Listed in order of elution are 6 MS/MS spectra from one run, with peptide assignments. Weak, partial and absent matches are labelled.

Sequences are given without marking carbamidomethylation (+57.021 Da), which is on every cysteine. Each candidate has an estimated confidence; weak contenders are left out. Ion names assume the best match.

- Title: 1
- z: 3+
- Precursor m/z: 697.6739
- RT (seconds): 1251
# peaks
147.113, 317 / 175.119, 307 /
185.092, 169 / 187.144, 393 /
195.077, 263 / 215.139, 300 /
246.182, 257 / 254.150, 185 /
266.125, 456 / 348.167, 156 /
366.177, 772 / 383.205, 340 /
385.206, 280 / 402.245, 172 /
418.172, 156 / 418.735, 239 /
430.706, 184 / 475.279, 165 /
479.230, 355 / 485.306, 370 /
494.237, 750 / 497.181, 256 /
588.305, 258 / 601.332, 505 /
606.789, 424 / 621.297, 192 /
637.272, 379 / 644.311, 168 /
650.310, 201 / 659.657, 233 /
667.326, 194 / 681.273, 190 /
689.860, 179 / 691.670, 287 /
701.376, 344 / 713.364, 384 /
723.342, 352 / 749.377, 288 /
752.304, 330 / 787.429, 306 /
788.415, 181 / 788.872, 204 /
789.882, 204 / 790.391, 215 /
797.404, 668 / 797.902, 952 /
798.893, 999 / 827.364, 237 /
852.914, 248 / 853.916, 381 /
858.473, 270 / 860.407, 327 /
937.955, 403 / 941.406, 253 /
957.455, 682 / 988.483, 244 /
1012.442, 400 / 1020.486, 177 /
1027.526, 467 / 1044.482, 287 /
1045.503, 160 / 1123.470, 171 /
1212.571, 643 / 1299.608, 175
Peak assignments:
* 175.119 = y1
* 723.342 = y6
* 860.407 = y7
* 430.706 = y7^2
* 957.455 = y8
* 479.230 = y8^2
* 1044.482 = y9
* 1212.571 = y11
* 606.789 = y11^2
* 1299.608 = y12
* 650.310 = y12^2
* 798.893 = y15^2
* 366.177 = b3
* 494.237 = b4
* 789.882 = y15-H2O^2
* 853.916 = y16-H2O^2
* 348.167 = b3-H2O
* 691.670 = precursor-NH3^3
* 1045.503 = precursor^2
* 385.206 = internal-PSLS
Likeliest peptide: DLHQPSLSPASPHSQGFER as its M+1 isotope [highly likely, 90%]
Formula: C90H136N28O30 | Monoisotopic mass: 2088.9977 Da | Matched intensity: 38% | Protein match: Oxysterol-binding protein-related protein 8 (OSBPL8, Q9BZF1)

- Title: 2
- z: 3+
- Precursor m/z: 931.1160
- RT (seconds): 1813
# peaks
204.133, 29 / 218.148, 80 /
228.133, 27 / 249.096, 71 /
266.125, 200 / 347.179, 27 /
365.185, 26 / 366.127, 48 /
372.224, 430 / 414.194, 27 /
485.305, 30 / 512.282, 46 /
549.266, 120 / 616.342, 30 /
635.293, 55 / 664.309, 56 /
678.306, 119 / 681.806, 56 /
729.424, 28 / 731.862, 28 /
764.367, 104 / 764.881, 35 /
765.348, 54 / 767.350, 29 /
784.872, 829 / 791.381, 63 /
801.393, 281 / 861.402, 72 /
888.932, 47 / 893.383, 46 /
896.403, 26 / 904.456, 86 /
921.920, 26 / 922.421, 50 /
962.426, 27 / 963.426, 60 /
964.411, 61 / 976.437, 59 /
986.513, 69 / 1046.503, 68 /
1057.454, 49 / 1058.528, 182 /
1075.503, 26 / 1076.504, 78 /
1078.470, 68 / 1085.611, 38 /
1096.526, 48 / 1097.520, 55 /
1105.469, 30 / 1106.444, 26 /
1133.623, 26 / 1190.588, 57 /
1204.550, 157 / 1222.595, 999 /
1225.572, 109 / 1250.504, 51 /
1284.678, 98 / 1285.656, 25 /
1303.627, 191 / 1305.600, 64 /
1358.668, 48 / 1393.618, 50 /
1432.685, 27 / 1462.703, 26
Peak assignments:
* 204.133 = y2
* 372.224 = y4
* 485.305 = y5
* 616.342 = y6
* 729.424 = y7
* 986.513 = y9
* 1085.611 = y10
* 893.383 = b9
* 1078.470 = b11
* 1204.550 = y23-H2O^2
* 1358.668 = y27-H2O^2
Likeliest peptide: GGPPGQFHDNANGGQNGTVQEIMIPAGK [highly likely, 90%]
Formula: C118H183N37O40S | Monoisotopic mass: 2790.3144 Da | Error: +4.2 ppm | Matched intensity: 16%

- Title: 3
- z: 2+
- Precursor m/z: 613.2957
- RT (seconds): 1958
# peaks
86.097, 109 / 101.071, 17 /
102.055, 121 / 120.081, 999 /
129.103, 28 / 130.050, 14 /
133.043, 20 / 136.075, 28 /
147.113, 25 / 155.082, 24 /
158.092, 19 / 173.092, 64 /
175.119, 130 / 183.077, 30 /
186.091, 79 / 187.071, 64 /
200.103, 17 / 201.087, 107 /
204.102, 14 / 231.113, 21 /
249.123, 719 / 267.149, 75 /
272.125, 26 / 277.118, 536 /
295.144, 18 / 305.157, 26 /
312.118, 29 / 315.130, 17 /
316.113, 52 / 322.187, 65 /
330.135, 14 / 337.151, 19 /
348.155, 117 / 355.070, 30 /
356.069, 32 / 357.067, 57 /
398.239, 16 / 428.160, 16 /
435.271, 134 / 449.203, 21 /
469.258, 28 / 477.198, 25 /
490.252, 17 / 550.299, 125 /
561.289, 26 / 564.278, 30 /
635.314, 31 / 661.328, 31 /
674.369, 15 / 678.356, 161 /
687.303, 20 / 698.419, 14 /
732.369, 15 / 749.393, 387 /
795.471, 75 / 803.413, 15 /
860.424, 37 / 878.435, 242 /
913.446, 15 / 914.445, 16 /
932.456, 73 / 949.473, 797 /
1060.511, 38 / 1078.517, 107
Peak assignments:
* 175.119 = y1
* 322.187 = y2
* 435.271 = y3
* 550.299 = y4
* 678.356 = y5
* 749.393 = y6
* 878.435 = y7
* 949.473 = y8
* 1078.517 = y9
* 277.118 = b2
* 348.155 = b3
* 477.198 = b4
* 158.092 = y1-NH3
* 305.157 = y2-NH3
* 661.328 = y5-NH3
* 732.369 = y6-NH3
* 860.424 = y7-H2O
* 1060.511 = y9-H2O
* 249.123 = a2
* 449.203 = a4
* 173.092 = internal-EA-CO
* 183.077 = internal-EA-H2O
* 200.103 = internal-AQ
* 201.087 = internal-EA
* 272.125 = internal-AEA
* 315.130 = internal-AQD
* 86.097 = imm. L/I
* 101.071 = imm. Q
* 102.055 = imm. E
* 120.081 = imm. F
Likeliest peptide: FEAEAQDLFR [almost certain, 99%]
Formula: C55H80N14O18 | Monoisotopic mass: 1224.5775 Da | Error: -0.5 ppm | Matched intensity: 83% | Protein match: EH domain-containing protein 4 (EHD4, Q9H223)
Probable co-eluting peptide: FFEELAVEDK (2+), giving y1 147.113, b2 295.144, y4 490.252, y5 561.289, y6 674.369, y7 803.413, y8 932.456

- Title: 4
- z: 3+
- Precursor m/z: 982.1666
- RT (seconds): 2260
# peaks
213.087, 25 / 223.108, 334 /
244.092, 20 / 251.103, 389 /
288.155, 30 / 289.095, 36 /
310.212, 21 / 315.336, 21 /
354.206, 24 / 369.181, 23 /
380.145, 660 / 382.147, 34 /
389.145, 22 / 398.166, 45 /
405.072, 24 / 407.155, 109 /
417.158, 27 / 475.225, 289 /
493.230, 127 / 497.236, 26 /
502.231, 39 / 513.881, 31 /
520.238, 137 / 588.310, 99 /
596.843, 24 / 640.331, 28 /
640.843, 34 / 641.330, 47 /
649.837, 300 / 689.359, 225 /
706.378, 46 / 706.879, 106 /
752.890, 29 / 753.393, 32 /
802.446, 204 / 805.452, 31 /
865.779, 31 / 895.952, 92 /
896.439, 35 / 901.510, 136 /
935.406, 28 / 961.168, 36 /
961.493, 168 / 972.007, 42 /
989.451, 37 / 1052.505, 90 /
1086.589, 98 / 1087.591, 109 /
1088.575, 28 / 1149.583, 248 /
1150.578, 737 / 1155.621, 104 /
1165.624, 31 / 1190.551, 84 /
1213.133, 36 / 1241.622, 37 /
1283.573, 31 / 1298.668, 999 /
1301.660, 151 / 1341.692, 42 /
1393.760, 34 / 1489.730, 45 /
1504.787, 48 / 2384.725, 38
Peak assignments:
* 475.225 = y4
* 588.310 = y5
* 689.359 = y6
* 802.446 = y7
* 901.510 = y8
* 1086.589 = y10
* 1298.668 = y12
* 649.837 = y12^2
* 706.378 = y13^2
* 895.952 = y16^2
* 1241.622 = b12
* 641.330 = y12-NH3^2
* 380.145 = internal-SYE
* 398.166 = internal-PDGQ
* 493.230 = internal-SYEL
* 497.236 = internal-PDGQV
* 1087.591 = y10 13C
Likeliest peptide: [+42.0106]-VRAAASSSPERSYELPDGQVITIGNER [highly likely, 90%]
Formula: C124H202N38O45 | Monoisotopic mass: 2943.4686 Da | Error: +3.2 ppm | Matched intensity: 49% | Protein match: Beta-actin-like protein 2 (ACTBL2, Q562R1)

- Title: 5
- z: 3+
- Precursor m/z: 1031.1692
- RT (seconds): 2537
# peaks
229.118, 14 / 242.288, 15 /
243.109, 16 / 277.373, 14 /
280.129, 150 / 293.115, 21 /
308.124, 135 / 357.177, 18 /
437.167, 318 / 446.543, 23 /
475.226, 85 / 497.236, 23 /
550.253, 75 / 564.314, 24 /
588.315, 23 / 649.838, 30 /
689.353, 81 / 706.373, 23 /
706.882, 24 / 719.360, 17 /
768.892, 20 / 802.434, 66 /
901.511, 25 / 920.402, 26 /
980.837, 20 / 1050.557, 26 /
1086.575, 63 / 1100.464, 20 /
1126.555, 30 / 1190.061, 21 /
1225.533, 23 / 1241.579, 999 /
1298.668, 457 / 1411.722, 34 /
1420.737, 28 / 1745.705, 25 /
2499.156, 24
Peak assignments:
* 475.226 = y4
* 588.315 = y5
* 689.353 = y6
* 802.434 = y7
* 901.511 = y8
* 1086.575 = y10
* 1298.668 = y12
* 649.838 = y12^2
* 706.373 = y13^2
* 497.236 = internal-PDGQV
Likeliest peptide: [+42.0106]-M[+15.9949]VRAAASSSPERSYELPDGQVITIGNER [highly likely, 90%]
Formula: C129H211N39O47S | Monoisotopic mass: 3090.5040 Da | Error: -5.9 ppm | Matched intensity: 29% | Protein match: Beta-actin-like protein 2 (ACTBL2, Q562R1)

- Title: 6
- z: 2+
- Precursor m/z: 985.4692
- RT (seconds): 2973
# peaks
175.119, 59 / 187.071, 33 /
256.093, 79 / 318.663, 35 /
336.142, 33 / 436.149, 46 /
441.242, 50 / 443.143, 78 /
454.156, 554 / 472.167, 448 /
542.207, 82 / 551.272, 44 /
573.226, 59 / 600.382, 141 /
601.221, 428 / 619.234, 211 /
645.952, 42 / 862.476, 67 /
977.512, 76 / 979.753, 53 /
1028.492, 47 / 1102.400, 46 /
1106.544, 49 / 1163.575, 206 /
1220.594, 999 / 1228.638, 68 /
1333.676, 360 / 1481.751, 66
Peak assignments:
* 175.119 = y1
* 600.382 = y5
* 862.476 = y7
* 977.512 = y8
* 1106.544 = y9
* 1163.575 = y10
* 1220.594 = y11
* 1333.676 = y12
* 256.093 = b3-H2O
* 472.167 = b5-H2O
* 619.234 = b6-H2O
* 187.071 = internal-GE
Likeliest peptide: TN[+0.9840]GDTFLGGEDFDQALLR [about even, 55%]; or TNGDTFLGGEDFDQALLR as its M+1 isotope [less likely, 35%]
Protein match: Stress-70 protein, mitochondrial (HSPA9, P38646)

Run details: Sample from Homo sapiens. The sample: run type: fraction series; strain: Hep3B; material: cells; health: hepatocellular carcinoma; method: Q Exactive, data-dependent LC-MS/MS; fraction: fraction 2. Fragmentation mode: HCD.